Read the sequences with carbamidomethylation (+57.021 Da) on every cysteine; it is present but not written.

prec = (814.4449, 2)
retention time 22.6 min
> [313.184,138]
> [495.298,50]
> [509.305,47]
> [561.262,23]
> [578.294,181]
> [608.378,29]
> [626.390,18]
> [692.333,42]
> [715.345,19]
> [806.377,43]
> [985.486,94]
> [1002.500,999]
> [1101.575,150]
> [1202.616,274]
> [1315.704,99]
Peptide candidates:
1. LAQITVPVNNPGNYK - 0.99
PTMs: none; Elemental formula: C73H118N20O22; Calculated mass: 1626.8730 Da; Mass error: +1.4 ppm; Backbone bonds with an ion: 7 of 14; Precursor neutral mass: 1626.875 Da; Residues whose order the peaks leave open: L1-Q3, P7-V8, P11-K15
Labelled peaks:
| m/z | ion |
|---|---|
| 578.294 | y5+ |
| 692.333 | y6+ |
| 806.377 | y7+ |
| 1002.500 | y9+ |
| 1101.575 | y10+ |
| 1202.616 | y11+ |
| 1315.704 | y12+ |
| 313.184 | b3+ |
| 626.390 | b6+ |
| 561.262 | y5-NH3+ |
| 985.486 | y9-NH3+ |
| 509.305 | b5-H2O+ |
| 608.378 | b6-H2O+ |

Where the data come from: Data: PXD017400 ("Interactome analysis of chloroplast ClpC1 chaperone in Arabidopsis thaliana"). Taxon: Arabidopsis thaliana. Sample details: material: rosette leaf, StrepTactin affinity eluate. Protease for the digest: trypsin. MS used: Q Exactive.